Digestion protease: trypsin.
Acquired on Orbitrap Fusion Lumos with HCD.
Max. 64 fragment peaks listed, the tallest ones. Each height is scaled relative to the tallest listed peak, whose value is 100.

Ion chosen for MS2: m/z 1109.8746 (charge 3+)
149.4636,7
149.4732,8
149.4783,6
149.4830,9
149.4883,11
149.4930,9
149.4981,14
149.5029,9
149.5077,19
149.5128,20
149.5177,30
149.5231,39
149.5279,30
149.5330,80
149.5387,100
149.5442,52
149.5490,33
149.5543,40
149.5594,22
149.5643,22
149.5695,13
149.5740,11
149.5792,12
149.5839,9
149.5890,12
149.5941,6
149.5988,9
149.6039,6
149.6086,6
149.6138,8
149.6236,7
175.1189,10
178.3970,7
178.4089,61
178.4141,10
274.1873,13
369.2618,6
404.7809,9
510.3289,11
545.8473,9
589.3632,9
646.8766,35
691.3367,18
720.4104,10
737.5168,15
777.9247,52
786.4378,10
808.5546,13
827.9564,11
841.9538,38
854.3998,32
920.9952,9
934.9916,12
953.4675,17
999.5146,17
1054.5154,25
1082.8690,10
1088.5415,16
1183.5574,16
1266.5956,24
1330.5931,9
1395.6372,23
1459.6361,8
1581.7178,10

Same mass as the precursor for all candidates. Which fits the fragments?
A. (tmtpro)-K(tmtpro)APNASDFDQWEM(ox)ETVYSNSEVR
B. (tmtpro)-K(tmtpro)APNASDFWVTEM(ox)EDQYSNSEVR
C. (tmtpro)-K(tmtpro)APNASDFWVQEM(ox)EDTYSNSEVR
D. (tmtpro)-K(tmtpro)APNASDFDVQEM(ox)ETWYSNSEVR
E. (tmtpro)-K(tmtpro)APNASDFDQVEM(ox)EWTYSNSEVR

Candidate A, (tmtpro)-K(tmtpro)APNASDFDQWEM(ox)ETVYSNSEVR.

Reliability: 99%
Peak assignments: 777.92 (b9^2), 841.95 (b10^2), 646.88 (b7^2), 854.40 (y7), 1054.52 (y9), 1266.60 (y11-64), 1395.64 (y12-64), 691.34 (y6), 999.51 (b12^2), 953.47 (y8), 1183.56 (y10), 1088.54 (parent-64^3), 737.52 (b1), 274.19 (y2), 808.55 (b2), 934.99 (b11^2), 510.33 (b4^2), 175.12 (y1), 1581.72 (y13-64), 720.41 (b8^2), 545.85 (b5^2), 589.36 (b6^2), 1330.59 (y11), 404.78 (b2^2), 1459.64 (y12), 369.26 (b1^2)